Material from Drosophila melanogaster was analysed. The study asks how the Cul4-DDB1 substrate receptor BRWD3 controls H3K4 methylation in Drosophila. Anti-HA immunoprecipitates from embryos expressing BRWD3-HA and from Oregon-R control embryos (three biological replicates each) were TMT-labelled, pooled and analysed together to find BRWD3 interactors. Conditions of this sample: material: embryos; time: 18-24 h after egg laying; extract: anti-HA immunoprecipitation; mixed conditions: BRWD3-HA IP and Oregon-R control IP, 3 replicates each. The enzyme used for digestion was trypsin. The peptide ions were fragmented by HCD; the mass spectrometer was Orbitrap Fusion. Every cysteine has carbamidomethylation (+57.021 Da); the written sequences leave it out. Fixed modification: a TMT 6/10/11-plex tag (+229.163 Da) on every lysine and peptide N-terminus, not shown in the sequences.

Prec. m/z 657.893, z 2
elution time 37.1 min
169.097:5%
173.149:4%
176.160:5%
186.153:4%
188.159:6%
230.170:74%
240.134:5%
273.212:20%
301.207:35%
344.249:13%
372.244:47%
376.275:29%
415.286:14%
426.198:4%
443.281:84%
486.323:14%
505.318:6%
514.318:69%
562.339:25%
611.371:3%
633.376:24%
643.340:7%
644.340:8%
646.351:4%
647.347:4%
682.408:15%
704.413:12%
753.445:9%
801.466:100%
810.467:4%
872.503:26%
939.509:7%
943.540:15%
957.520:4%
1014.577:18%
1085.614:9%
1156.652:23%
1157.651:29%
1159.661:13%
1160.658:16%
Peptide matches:
  AAAAPAAGEK	secure
Chemical formula: C52[13C]8H101N13[15N]2O17
Matched intensity: 83%
Fragment annotation: y1 376.275, y2 505.318, y3 562.339, y4 633.376, y5 704.413, y6 801.466, y7 872.503, y8 943.540, y9 1014.577, b1 301.207, b2 372.244, b3 443.281, b4 514.318, b5 611.371, b6 682.408, b7 753.445, b8 810.467, b9 939.509, a1 273.212, a2 344.249, a3 415.286, a4 486.323, int AP 169.097, int AAP 240.134, int PAAGE 426.198, tag ion 230.170